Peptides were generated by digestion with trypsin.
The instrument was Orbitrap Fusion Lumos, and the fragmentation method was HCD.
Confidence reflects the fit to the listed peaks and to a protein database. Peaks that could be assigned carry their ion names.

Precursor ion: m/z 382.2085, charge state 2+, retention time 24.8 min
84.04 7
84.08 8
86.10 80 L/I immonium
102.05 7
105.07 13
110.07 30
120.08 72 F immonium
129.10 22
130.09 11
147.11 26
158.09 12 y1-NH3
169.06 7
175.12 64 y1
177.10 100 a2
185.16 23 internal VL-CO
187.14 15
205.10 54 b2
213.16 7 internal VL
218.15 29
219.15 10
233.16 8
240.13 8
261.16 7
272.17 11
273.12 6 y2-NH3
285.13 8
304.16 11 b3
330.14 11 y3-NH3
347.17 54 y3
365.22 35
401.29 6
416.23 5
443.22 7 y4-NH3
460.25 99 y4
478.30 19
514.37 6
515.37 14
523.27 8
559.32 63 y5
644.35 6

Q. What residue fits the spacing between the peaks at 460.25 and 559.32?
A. The distance between the peaks is 99.07, which fits the residue mass of valine (V), 99.07.

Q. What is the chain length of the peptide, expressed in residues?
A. It contains 7 residues.

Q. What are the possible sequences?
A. GFVLGDR
Assignment confidence: strong